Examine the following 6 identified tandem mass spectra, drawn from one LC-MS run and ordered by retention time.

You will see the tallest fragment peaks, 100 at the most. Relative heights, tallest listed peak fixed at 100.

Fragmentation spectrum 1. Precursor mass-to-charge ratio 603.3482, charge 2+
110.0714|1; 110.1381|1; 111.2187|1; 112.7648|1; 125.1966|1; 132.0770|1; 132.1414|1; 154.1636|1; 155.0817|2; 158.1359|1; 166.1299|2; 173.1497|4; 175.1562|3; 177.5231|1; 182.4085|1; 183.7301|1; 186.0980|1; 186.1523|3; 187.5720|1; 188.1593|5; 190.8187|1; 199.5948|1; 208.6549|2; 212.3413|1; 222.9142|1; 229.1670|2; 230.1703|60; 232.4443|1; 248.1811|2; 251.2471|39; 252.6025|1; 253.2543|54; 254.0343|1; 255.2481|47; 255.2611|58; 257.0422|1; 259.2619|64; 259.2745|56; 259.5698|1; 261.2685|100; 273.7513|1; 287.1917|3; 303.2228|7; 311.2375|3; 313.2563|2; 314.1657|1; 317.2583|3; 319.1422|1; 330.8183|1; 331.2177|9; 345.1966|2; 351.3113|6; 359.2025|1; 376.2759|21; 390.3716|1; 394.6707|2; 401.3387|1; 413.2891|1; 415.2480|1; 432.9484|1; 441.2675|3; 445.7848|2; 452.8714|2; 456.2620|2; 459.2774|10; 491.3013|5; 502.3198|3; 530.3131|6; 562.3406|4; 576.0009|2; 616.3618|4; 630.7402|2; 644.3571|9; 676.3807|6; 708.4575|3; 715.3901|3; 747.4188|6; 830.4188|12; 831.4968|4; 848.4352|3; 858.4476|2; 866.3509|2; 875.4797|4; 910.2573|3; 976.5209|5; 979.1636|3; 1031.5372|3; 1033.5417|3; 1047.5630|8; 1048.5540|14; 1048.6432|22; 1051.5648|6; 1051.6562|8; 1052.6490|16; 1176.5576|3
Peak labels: [(376.2759, "y1"), (491.3013, "y2"), (562.3406, "y3"), (676.3807, "y4"), (747.4188, "y5"), (875.4797, "y6"), (331.2177, "b1"), (459.2774, "b2"), (530.3131, "b3"), (644.3571, "b4"), (715.3901, "b5"), (830.4188, "b6"), (858.4476, "y6-NH3"), (441.2675, "b2-H2O"), (303.2228, "a1"), (502.3198, "a3"), (616.3618, "a4"), (230.1703, "whole tag")]
Leading candidate: [TMT6plex]-TQANADK[TMT6plex] - 0.90
Modified residues: a TMT 6/10/11-plex tag on the N-terminus and a TMT 6/10/11-plex tag on K7
Formula: C45[13C]8H90N12[15N]2O17
Precursor error: +0.1 ppm
Share of listed intensity explained: 22%
Cleavages seen: 6 of 6
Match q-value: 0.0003
Measured neutral mass: 1204.682 Da

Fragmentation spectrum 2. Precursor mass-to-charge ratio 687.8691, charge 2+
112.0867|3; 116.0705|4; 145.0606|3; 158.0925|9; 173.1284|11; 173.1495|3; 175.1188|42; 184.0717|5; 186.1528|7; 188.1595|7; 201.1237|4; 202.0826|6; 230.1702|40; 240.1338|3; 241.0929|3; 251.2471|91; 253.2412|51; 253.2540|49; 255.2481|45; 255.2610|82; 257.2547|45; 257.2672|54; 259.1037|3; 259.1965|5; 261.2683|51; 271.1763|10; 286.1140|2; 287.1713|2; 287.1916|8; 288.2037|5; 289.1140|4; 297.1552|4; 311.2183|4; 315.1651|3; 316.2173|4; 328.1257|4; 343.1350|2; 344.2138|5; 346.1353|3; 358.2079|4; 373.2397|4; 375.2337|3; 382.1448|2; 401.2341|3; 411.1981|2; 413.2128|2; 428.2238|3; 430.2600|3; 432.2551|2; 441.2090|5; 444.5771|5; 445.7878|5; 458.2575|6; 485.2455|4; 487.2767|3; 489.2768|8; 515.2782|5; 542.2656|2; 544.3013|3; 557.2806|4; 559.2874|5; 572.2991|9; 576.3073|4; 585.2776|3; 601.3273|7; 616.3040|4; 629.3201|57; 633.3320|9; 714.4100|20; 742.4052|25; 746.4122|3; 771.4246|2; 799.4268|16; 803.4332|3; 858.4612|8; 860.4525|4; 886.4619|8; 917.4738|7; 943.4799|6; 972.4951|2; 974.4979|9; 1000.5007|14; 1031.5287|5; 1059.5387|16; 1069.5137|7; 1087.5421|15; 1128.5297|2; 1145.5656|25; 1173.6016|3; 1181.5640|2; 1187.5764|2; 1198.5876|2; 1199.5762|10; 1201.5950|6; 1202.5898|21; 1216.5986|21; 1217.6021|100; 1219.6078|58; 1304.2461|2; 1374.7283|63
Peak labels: [(175.1188, "y1"), (576.3073, "y5"), (860.4525, "y7"), (974.4979, "y8"), (1031.5287, "y9"), (287.1916, "b1"), (344.2138, "b2"), (401.2341, "b3"), (515.2782, "b4"), (799.4268, "b6"), (158.0925, "y1-NH3"), (259.1965, "a1"), (316.2173, "a2"), (373.2397, "a3"), (1374.7283, "prec"), (112.0867, "immonium R-NH3"), (230.1702, "whole tag")]
Leading candidate: [TMT6plex]-GGGNQRGGRMR - 0.90
Modified residues: a TMT 6/10/11-plex tag on the N-terminus
Formula: C50[13C]4H96N23[15N]O16S
Precursor error: -1.8 ppm
Share of listed intensity explained: 17%
Cleavages seen: 6 of 10
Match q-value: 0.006
Measured neutral mass: 1373.724 Da

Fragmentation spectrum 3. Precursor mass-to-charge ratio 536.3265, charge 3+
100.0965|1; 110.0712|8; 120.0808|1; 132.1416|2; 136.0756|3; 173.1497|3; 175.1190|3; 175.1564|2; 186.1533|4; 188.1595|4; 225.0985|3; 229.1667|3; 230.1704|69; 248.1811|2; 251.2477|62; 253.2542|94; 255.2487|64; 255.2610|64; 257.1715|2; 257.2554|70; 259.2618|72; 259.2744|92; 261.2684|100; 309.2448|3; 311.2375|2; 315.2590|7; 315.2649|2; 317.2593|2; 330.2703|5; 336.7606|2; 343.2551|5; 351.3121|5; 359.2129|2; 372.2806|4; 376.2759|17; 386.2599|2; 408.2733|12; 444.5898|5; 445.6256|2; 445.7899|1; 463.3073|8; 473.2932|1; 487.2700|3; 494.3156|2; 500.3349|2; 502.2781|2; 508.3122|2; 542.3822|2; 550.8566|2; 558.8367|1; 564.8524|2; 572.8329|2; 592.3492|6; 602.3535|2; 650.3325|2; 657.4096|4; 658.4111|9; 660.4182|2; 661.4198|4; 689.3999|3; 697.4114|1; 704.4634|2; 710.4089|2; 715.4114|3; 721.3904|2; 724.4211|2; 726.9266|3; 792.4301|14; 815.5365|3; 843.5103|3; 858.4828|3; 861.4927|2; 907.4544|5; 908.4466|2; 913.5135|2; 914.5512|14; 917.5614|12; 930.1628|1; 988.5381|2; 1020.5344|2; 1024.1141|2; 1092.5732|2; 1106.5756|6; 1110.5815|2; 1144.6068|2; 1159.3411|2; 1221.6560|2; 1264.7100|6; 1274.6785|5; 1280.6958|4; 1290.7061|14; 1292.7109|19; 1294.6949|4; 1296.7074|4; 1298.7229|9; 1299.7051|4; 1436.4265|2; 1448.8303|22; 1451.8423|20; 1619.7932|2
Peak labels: [(376.2759, "y1"), (463.3073, "y2"), (592.3492, "y3"), (721.3904, "y4"), (792.4301, "y5"), (907.4544, "y6"), (1264.7100, "y7"), (343.2551, "b1"), (815.5365, "b3"), (408.2733, "b3^2"), (508.3122, "b5^2"), (572.8329, "b6^2"), (315.2590, "a1"), (230.1704, "whole tag")]
Leading candidate: [TMT6plex]-LK[TMT6plex]DAEESK[TMT6plex] - 0.90
Modified residues: a TMT 6/10/11-plex tag on the N-terminus, a TMT 6/10/11-plex tag on K2 and a TMT 6/10/11-plex tag on K8
Formula: C62[13C]12H126N13[15N]3O22
Precursor error: +1.9 ppm
Share of listed intensity explained: 14%
Cleavages seen: 7 of 7
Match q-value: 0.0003
Measured neutral mass: 1605.958 Da

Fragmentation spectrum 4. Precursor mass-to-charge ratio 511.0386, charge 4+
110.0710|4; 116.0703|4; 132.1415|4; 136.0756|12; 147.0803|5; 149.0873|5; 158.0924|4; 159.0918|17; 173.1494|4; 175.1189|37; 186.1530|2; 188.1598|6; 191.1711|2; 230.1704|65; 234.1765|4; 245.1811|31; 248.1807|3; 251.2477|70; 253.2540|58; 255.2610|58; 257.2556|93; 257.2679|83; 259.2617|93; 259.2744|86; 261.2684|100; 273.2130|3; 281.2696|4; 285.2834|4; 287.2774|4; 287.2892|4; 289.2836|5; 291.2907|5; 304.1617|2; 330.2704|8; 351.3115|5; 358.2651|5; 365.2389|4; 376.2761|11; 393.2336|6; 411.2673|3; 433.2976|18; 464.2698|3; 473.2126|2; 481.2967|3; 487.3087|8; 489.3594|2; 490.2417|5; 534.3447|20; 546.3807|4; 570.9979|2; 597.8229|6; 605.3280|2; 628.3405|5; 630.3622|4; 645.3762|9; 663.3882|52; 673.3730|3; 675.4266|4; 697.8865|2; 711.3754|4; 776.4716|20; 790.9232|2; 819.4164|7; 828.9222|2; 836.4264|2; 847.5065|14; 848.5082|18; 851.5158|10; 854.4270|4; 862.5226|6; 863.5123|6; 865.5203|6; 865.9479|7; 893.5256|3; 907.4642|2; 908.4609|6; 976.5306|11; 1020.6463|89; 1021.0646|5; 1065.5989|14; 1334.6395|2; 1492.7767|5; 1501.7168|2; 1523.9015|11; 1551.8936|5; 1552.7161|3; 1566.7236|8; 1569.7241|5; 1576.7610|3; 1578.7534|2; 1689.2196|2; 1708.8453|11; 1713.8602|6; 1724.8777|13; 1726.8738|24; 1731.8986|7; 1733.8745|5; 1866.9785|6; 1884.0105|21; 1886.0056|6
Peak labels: [(175.1189, "y1"), (304.1617, "y2"), (490.2417, "y3"), (847.5065, "y4"), (976.5306, "y5"), (393.2336, "b1"), (464.2698, "b2"), (411.2673, "b3^2"), (1065.5989, "b5"), (597.8229, "b6^2"), (1551.8936, "b7"), (158.0924, "y1-NH3"), (473.2126, "y3-NH3"), (365.2389, "a1"), (1523.9015, "a7"), (1021.0646, "prec^2"), (136.0756, "immonium Y"), (159.0918, "immonium W"), (230.1704, "whole tag")]
Leading candidate: [TMT6plex]-YAK[TMT6plex]EDEK[TMT6plex]WER - 0.90
Modified residues: a TMT 6/10/11-plex tag on the N-terminus, a TMT 6/10/11-plex tag on K3 and a TMT 6/10/11-plex tag on K7
Formula: C84[13C]12H148N19[15N]3O26
Precursor error: +0.2 ppm
Share of listed intensity explained: 15%
Cleavages seen: 8 of 9
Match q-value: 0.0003
Measured neutral mass: 2040.125 Da

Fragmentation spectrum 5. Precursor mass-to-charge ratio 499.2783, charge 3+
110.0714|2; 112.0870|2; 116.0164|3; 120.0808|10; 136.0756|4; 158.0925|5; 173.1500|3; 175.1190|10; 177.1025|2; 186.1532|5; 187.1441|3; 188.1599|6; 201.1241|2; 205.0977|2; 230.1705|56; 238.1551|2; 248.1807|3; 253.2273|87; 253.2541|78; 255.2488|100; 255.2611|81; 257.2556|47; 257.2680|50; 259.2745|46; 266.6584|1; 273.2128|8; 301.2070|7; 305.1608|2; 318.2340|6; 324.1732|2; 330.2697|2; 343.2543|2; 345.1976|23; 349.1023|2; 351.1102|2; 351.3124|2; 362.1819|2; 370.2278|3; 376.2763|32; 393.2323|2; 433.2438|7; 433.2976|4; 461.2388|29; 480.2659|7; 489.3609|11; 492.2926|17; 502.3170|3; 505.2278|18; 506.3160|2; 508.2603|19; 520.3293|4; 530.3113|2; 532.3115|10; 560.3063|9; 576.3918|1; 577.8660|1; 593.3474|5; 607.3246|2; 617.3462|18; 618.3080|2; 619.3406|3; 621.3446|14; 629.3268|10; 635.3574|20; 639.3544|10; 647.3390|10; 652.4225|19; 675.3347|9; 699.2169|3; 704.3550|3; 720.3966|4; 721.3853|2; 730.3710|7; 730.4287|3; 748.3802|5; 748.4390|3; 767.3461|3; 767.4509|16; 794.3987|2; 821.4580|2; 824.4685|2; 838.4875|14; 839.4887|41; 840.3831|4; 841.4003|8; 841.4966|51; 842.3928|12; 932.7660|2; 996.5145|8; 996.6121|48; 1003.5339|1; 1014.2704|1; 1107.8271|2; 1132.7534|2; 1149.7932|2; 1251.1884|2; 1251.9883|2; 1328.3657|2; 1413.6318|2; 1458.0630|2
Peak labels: [(376.2763, "y1"), (433.2976, "y2"), (520.3293, "y3"), (635.3574, "y4"), (748.4390, "y5"), (301.2070, "b1"), (461.2388, "b2"), (560.3063, "b3"), (647.3390, "b4"), (748.3802, "b5"), (502.3170, "y3-H2O"), (617.3462, "y4-H2O"), (730.4287, "y5-H2O"), (629.3268, "b4-H2O"), (730.3710, "b5-H2O"), (273.2128, "a1"), (433.2438, "a2"), (532.3115, "a3"), (619.3406, "a4"), (720.3966, "a5"), (230.1705, "whole tag")]
Leading candidate: [TMT6plex]-AC[Carbamidomethyl]VSTIDSGK[TMT6plex] - 0.99
Modified residues: a TMT 6/10/11-plex tag on the N-terminus, carbamidomethylation on C2 and a TMT 6/10/11-plex tag on K10
Formula: C57[13C]8H112N14[15N]2O21S
Precursor error: +0.9 ppm
Share of listed intensity explained: 21%
Cleavages seen: 9 of 9
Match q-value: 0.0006
Measured neutral mass: 1494.813 Da

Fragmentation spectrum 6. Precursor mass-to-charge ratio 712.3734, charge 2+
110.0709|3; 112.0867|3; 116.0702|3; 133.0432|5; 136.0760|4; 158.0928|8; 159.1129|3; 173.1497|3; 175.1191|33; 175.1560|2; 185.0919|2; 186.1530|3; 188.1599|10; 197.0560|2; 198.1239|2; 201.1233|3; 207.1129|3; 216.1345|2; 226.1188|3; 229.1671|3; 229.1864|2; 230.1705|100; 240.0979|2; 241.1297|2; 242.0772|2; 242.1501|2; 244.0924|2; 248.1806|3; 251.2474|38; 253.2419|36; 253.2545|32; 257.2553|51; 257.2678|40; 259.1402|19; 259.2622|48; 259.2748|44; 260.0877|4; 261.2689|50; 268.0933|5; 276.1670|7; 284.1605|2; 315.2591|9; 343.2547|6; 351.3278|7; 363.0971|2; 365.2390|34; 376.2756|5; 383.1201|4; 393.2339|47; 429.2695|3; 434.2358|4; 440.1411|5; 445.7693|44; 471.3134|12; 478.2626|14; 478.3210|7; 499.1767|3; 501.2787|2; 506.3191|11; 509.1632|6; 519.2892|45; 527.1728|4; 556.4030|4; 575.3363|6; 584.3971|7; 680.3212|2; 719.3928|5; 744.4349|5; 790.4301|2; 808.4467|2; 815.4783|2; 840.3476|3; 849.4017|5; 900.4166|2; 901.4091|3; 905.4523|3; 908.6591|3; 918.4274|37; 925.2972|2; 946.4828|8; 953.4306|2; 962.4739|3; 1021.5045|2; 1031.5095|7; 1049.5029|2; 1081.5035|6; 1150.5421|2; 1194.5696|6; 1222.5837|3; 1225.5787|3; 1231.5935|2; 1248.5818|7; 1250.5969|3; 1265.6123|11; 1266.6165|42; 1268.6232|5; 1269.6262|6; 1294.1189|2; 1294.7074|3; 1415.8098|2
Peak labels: [(175.1191, "y1"), (276.1670, "y2"), (478.2626, "y4"), (680.3212, "y6"), (840.3476, "y7"), (953.4306, "y8"), (1081.5035, "y9"), (343.2547, "b1"), (471.3134, "b2"), (584.3971, "b3"), (744.4349, "b4"), (946.4828, "b6"), (158.0928, "y1-NH3"), (259.1402, "y2-NH3"), (315.2591, "a1"), (556.4030, "a3"), (112.0867, "immonium R-NH3"), (133.0432, "immonium C(cam)"), (230.1705, "whole tag")]
Leading candidate: [TMT6plex]-IQLC[Carbamidomethyl]SDTTTR - 0.90
Modified residues: a TMT 6/10/11-plex tag on the N-terminus and carbamidomethylation on C4
Formula: C55[13C]4H103N16[15N]O21S
Precursor error: -1.2 ppm
Share of listed intensity explained: 23%
Cleavages seen: 7 of 9
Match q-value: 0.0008
Measured neutral mass: 1422.732 Da

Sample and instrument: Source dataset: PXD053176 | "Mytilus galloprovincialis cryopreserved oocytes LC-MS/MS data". This sample is of Mytilus galloprovincialis origin. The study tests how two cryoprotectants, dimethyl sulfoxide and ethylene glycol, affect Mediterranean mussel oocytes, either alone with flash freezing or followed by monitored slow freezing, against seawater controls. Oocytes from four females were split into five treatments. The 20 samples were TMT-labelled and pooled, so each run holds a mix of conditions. Conditions of this sample: material: oocytes; multiplexed conditions: seawater control, DMSO 1.5 M, ethylene glycol 1.5 M, each cryoprotectant with flash freezing or monitored slow freezing; fraction: 4. Proteolysis: trypsin. Tandem mass spectra were obtained on LTQ Orbitrap Elite.